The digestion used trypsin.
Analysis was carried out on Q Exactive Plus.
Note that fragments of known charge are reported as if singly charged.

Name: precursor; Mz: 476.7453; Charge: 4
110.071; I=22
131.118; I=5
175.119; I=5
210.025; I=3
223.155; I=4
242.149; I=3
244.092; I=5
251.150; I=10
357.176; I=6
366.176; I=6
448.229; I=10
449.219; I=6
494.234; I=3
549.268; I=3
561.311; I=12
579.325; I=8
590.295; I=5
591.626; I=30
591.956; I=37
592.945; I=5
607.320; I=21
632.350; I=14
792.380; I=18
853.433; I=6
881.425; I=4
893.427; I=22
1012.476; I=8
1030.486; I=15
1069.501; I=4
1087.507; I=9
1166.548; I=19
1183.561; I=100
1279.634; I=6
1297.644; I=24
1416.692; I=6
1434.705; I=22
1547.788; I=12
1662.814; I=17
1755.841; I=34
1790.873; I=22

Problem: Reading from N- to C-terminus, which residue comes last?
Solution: Arginine, written R.

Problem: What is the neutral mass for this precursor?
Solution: From (m/z − 1.00728) × 4 we get 1902.952 Da.

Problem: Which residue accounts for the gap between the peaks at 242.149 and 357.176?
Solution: The spacing of 115.027 matches aspartate (D), whose residue mass is 115.027.

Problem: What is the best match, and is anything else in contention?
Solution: IQDLHLPGHTC(cam)ALSWR [near certain]

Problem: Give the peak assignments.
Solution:
175.119	y1
448.229	y3
561.311	y4
632.350	y5
792.380	y6
893.427	y7
1030.486	y8
1087.507	y9
1297.644	y11
1434.705	y12
1547.788	y13
1662.814	y14
1790.873	y15
242.149	b2
357.176	b3
607.320	b5
1012.476	y8-H2O
1069.501	y9-H2O
1166.548	y10-H2O
1279.634	y11-H2O
1416.692	y12-H2O
590.295	b5-NH3
579.325	a5
223.155	int. LH-CO
244.092	int. QD
251.150	int. LH
366.176	int. DLH
494.234	int. QDLH
110.071	H immonium

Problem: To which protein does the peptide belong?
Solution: Disintegrin and metalloproteinase domain-containing protein 15 (ADAM15, Q13444), residues 169 to 184.

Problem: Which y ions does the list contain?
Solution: y1, y3, y4, y5, y6, y7, y8, y9, y11, y12, y13, y14 and y15.

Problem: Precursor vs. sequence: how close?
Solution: Since the calculated m/z is 476.7453, the error works out to -0.1 ppm.